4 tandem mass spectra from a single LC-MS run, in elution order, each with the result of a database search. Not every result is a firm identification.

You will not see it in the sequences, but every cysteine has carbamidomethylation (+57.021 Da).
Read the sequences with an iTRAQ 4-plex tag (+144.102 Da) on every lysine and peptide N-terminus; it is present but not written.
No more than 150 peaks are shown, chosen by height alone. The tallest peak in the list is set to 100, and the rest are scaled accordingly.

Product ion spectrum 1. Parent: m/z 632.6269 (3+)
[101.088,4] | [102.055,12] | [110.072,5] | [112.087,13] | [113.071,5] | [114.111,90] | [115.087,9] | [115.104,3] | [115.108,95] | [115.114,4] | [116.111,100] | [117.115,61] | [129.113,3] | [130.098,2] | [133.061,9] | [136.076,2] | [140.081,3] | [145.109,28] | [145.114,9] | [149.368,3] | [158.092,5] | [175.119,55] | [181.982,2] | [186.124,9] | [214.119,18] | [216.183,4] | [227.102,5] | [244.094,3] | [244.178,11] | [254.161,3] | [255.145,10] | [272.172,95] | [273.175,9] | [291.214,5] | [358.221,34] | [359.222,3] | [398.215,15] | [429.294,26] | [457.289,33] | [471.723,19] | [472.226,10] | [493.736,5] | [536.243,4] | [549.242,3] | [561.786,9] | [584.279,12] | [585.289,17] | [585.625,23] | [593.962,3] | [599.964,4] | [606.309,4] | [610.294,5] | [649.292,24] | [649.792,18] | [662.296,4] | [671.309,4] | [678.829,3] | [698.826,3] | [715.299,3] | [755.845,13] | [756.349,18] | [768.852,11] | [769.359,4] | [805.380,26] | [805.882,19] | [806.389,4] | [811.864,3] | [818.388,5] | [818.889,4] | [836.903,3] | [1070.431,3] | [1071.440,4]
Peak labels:
175.119 → y1
272.172 → y2
244.178 → b1
358.221 → b2
457.289 → b3
158.092 → y1-NH3
254.161 → y2-H2O
255.145 → y2-NH3
493.736 → y9-H3PO4²⁺
671.309 → y12-H3PO4²⁺
216.183 → a1
429.294 → a3
599.964 → parent-H3PO4³⁺
186.124 → int(NV-CO)
214.119 → int(NV)
227.102 → int(PE)
102.055 → immonium E
112.087 → immonium R-NH3
129.113 → immonium R
145.109 → whole tag
114.111 → tag reporter
115.104 → tag reporter
115.108 → tag reporter
115.114 → tag reporter
116.111 → tag reporter
117.115 → tag reporter
273.175 → y2+i
359.222 → b2+i
Possible identities:
* VNVPEES[Phospho]RN[Deamidated]GETSPR 50%

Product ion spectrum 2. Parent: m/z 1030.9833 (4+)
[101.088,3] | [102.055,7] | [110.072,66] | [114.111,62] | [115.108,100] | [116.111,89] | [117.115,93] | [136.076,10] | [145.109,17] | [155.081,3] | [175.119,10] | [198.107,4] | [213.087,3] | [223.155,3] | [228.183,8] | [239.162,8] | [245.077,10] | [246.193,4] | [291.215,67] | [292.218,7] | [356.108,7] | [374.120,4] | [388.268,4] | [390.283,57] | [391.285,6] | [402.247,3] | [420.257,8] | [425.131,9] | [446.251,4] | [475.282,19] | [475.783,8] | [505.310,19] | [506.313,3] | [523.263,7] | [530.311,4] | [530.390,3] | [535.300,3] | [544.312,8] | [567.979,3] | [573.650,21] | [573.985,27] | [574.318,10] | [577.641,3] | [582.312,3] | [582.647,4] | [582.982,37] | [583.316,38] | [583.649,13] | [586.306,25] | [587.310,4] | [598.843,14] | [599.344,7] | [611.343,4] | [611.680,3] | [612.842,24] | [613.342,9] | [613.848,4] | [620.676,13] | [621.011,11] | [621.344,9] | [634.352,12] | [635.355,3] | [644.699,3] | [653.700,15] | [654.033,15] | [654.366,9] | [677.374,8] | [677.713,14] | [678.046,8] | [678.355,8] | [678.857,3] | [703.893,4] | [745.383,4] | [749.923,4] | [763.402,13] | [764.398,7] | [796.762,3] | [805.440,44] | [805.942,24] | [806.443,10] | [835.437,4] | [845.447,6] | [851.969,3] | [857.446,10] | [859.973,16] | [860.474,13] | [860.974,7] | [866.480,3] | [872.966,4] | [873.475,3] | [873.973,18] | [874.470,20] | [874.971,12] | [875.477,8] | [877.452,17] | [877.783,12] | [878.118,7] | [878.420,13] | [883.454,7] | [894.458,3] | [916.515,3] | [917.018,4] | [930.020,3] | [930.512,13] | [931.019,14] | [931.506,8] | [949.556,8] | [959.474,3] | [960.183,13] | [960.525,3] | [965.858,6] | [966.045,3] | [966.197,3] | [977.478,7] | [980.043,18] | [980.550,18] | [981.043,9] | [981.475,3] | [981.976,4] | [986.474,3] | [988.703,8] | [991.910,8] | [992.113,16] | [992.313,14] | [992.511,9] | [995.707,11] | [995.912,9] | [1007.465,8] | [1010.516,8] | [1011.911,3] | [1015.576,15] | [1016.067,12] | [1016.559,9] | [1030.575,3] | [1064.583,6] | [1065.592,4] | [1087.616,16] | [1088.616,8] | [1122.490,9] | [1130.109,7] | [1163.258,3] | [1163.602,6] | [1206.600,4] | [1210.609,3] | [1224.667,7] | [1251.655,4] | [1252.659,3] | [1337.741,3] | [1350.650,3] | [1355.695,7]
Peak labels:
291.215 → y1
390.283 → y2
505.310 → y3
634.352 → y4
763.402 → y5
878.420 → y6
1007.465 → y7
1122.490 → y8
530.390 → b2
446.251 → b6²⁺
1087.616 → b8
544.312 → b8²⁺
1224.667 → b9
612.842 → b9²⁺
805.440 → b13²⁺
873.973 → b14²⁺
582.982 → b14³⁺
930.512 → b15²⁺
620.676 → b15³⁺
980.043 → b16²⁺
653.700 → b16³⁺
677.374 → b17³⁺
1251.655 → b21²⁺
745.383 → y5-H2O
703.893 → b11-H2O²⁺
155.081 → int(GP)
245.077 → int(ED)
356.108 → int(EED-H2O)
374.120 → int(EED)
102.055 → immonium E
110.072 → immonium H
145.109 → whole tag
114.111 → tag reporter
115.108 → tag reporter
116.111 → tag reporter
117.115 → tag reporter
292.218 → y1+i
391.285 → y2+i
506.313 → y3+i
583.316 → b14³⁺+i
583.649 → b14³⁺+2i
613.342 → b9²⁺+i
613.848 → b9²⁺+2i
621.011 → b15³⁺+i
621.344 → b15³⁺+2i
635.355 → y4+i
654.033 → b16³⁺+i
654.366 → b16³⁺+2i
677.713 → b17³⁺+i
678.046 → b17³⁺+2i
805.942 → b13²⁺+i
806.443 → b13²⁺+2i
874.470 → b14²⁺+i
874.971 → b14²⁺+2i
875.477 → b14²⁺+3i
931.019 → b15²⁺+i
980.550 → b16²⁺+i
1088.616 → b8+i
Possible identities:
* LKCGSGPVHISGQHLVAVEEDAES[Phospho]EDEDEEDVK via the M+1 peak 99%
Formula: C161[13C]9H272N44[15N]3O67PS | Explained intensity: 64% | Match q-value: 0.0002 | Source protein: Nucleophosmin (Npm1, Q61937) | Protein positions: 102-134 | Protein's organism: Mus musculus

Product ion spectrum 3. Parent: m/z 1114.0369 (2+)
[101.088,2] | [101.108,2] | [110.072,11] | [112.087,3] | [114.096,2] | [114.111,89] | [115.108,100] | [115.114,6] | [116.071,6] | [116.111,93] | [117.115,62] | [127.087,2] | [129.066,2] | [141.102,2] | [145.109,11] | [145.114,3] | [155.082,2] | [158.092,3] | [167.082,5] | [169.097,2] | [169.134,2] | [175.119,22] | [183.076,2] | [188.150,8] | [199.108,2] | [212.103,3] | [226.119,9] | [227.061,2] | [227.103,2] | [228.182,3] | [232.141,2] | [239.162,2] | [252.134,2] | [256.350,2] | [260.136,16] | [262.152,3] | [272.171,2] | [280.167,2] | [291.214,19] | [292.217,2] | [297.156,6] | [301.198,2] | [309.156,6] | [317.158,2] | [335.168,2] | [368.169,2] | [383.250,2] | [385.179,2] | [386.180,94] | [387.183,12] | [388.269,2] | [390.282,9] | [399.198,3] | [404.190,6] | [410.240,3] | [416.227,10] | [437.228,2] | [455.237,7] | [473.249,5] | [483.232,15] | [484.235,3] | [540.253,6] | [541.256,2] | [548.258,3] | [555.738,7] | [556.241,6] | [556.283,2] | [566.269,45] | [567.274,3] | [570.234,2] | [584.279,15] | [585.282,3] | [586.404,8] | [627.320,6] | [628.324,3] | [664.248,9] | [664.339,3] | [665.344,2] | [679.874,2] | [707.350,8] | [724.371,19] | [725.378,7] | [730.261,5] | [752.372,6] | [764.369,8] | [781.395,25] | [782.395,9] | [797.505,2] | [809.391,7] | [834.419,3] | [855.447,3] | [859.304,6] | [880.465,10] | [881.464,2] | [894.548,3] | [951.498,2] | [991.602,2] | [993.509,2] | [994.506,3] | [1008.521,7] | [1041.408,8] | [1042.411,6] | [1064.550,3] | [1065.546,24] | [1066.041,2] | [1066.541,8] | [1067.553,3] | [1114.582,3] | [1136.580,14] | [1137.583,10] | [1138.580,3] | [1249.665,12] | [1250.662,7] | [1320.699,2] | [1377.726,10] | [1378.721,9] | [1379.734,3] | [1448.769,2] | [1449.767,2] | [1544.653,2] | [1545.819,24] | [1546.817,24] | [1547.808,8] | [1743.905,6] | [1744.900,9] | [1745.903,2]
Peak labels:
175.119 → y1
262.152 → y2
416.227 → y4
473.249 → y5
627.320 → y7
724.371 → y8
781.395 → y9
880.465 → y10
951.498 → y11
1008.521 → y12
1065.546 → y13
1136.580 → y14
1249.665 → y15
1320.699 → y16
1377.726 → y17
1448.769 → y18
1545.819 → y19
1743.905 → y21
260.136 → b1
317.158 → b2
158.092 → y1-NH3
399.198 → y4-NH3
455.237 → y5-H2O
707.350 → y8-NH3
764.369 → y9-NH3
386.180 → b3-H3PO4
483.232 → b4-H3PO4
584.279 → b5-H3PO4
664.248 → b5-H2O
752.372 → b7-H3PO4
809.391 → b8-H3PO4
993.509 → b10-H3PO4
1064.550 → b11-H3PO4
232.141 → a1
127.087 → int(GP-CO)
129.066 → int(AG)
141.102 → int(PA-CO)
155.082 → int(GP)
169.097 → int(PA)
199.108 → int(PT)
212.103 → int(PGG)
226.119 → int(PAG)
252.134 → int(GPP)
297.156 → int(PAGA)
309.156 → int(GPPG)
410.240 → int(PAGAL)
112.087 → immonium R-NH3
145.109 → whole tag
114.111 → tag reporter
115.108 → tag reporter
115.114 → tag reporter
116.111 → tag reporter
117.115 → tag reporter
387.183 → b3-H3PO4+i
484.235 → b4-H3PO4+i
585.282 → b5-H3PO4+i
628.324 → y7+i
725.378 → y8+i
782.395 → y9+i
881.464 → y10+i
994.506 → b10-H3PO4+i
1066.541 → y13+i
1067.553 → y13+2i
1137.583 → y14+i
1138.580 → y14+2i
1250.662 → y15+i
1378.721 → y17+i
1379.734 → y17+2i
1449.767 → y18+i
1546.817 → y19+i
1547.808 → y19+2i
1744.900 → y21+i
1745.903 → y21+2i
Possible identities:
* N[Deamidated]GS[Phospho]PTPAGALAGGAVGPPGGPGSR 90%
Formula: C88[13C]3H148N28[15N]O34P | Explained intensity: 80% | Source protein: Protein FAM117B (Fam117b, Q3U3E2) | Protein positions: 8-31 | Protein's organism: Mus musculus

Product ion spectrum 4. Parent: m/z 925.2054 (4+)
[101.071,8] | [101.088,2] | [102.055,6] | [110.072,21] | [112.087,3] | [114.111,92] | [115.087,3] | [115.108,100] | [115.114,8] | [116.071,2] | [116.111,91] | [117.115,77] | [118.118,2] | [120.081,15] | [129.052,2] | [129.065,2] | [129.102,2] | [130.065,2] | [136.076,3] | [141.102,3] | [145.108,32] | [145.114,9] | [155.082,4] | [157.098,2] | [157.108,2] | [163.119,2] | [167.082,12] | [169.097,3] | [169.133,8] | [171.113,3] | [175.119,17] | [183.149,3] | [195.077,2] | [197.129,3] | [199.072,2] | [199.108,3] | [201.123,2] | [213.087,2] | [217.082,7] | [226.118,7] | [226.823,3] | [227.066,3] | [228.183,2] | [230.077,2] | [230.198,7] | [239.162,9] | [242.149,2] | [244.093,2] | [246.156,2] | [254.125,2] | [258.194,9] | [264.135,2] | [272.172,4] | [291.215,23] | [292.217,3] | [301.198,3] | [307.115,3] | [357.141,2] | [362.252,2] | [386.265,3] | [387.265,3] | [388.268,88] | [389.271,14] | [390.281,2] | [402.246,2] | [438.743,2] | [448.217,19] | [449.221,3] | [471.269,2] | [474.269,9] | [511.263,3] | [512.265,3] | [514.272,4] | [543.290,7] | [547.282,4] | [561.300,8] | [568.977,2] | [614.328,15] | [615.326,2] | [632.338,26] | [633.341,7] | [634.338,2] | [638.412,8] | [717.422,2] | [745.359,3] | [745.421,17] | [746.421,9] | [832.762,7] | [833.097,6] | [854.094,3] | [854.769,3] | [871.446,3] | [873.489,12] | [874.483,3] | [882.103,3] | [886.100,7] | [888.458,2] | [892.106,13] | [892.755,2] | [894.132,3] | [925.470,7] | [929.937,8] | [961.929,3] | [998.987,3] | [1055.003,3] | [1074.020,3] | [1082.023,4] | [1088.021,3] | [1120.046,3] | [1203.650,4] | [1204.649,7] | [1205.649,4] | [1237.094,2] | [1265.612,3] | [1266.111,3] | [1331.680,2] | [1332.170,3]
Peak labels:
291.215 → y1
388.268 → y2
638.412 → y4
854.094 → y19³⁺
258.194 → b1
474.269 → b3
561.300 → b4
632.338 → b5
745.421 → b6
873.489 → b7
543.290 → b4-H2O
614.328 → b5-H2O
230.198 → a1
717.422 → a6
199.072 → int(SE-H2O)
217.082 → int(SE)
226.118 → int(QP)
242.149 → int(LQ)
101.071 → immonium Q
102.055 → immonium E
110.072 → immonium H
112.087 → immonium R-NH3
120.081 → immonium F
136.076 → immonium Y
145.108 → whole tag
114.111 → tag reporter
115.108 → tag reporter
115.114 → tag reporter
116.111 → tag reporter
117.115 → tag reporter
118.118 → tag reporter+i
292.217 → y1+i
389.271 → y2+i
633.341 → b5+i
746.421 → b6+i
Possible identities:
* ISESALQPS[Phospho]PPPRGDYDDEVFM[Oxidation]KDLHPK via the M+1 peak 70%
* ISESALQPSPPPRGDY[Phospho]DDEVFM[Oxidation]KDLHPK via the M+1 peak 20%
The fragments leave the site open.
Source protein: Protein Shroom3 (Shroom3, Q9QXN0) | Protein positions: 1476-1503 | Protein's organism: Mus musculus

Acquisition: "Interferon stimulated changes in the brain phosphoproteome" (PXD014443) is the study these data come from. Species of origin: Mus musculus. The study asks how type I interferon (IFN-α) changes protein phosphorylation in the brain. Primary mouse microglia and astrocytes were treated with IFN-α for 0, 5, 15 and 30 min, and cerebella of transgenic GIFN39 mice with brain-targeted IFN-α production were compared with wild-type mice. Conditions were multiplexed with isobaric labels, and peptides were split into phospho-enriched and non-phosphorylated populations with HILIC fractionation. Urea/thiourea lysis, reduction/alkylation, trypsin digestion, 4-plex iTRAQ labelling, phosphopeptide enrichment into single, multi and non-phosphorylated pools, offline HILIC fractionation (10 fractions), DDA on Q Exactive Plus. Experimental condition: material: primary astrocytes; extract: singly phosphorylated peptides; fraction: 2. The protease used was trypsin.